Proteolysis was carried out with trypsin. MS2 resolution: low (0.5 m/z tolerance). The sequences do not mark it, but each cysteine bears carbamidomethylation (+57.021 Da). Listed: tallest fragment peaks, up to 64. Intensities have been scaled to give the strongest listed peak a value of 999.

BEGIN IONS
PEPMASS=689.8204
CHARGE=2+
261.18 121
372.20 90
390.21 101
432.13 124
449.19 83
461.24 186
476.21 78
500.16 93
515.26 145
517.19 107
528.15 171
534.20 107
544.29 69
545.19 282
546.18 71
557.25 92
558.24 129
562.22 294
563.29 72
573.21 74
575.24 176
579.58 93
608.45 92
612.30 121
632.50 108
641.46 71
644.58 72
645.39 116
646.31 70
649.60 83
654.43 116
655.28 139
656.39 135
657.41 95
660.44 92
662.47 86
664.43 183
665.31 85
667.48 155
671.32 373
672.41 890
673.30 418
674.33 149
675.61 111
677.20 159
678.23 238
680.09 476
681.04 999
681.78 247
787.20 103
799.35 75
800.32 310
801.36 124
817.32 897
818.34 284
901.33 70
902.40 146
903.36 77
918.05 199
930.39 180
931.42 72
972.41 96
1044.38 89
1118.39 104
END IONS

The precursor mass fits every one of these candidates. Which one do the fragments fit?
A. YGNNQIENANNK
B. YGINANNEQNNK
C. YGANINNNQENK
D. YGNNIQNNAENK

It is D, YGNNIQNNAENK. Ion matches (b and y): 7 for A, 6 for B, 7 for C and 13 for D.

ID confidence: 0.99
Peak annotations: 261.18 = y2; 390.21 = y3; 432.13 = b4-NH3; 449.19 = b4; 461.24 = y4; 534.20 = a5; 544.29 = b5-H2O; 545.19 = b5-NH3; 546.18 = b5-NH3 iso1; 557.25 = y5-H2O; 558.24 = y5-NH3; 562.22 = b5; 563.29 = b5 iso1; 575.24 = y5; 608.45 = y11++; 681.04 = p-H2O++; 787.20 = b7-NH3; 799.35 = y7-H2O; 800.32 = y7-NH3; 801.36 = y7-NH3 iso1; 817.32 = y7; 818.34 = y7 iso1; 901.33 = b8-NH3; 930.39 = y8; 931.42 = y8 iso1; 972.41 = b9-NH3; 1044.38 = y9; 1118.39 = b10